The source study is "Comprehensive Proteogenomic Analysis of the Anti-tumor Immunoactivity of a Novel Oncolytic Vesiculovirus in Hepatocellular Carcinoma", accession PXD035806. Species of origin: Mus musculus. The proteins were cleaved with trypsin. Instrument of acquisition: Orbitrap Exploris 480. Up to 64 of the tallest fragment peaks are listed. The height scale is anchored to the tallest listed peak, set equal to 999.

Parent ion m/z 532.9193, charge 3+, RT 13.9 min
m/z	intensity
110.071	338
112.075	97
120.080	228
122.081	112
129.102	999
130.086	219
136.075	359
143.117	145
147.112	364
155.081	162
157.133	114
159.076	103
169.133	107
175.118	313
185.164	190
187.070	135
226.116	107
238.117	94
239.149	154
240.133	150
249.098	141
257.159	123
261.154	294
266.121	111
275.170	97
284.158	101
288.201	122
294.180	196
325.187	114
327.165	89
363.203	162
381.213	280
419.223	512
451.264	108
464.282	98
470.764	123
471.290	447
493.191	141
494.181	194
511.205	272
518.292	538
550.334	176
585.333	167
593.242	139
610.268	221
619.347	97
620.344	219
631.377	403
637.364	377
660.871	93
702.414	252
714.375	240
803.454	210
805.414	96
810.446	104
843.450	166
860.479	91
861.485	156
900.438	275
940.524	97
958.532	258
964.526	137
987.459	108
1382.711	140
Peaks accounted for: 129.102 [y1-H2O]; 471.290 [y4]; 147.112 [y1]; 110.071 [imm(H)]; 261.154 [y2]; 900.438 [y8]; 511.205 [b4]; 714.375 [y6]; 610.268 [b5]; 130.086 [y1-NH3]; 494.181 [b4-NH3]; 585.333 [y5]; 493.191 [b4-H2O]; 249.098 [b2-NH3]; 593.242 [b5-NH3]; 325.187 [NPL internal]; 266.121 [b2]; 987.459 [y9]
Best hit: QHMNVSGEENPLNK
Match confidence: 99%
Mods: none; Molecular formula: C65H105N21O24S; Calculated mass: 1595.7362 Da; Precursor error: -0.1 ppm; Matched intensity: 37%; Bonds covered: 9 of 13; Taxon: Mus musculus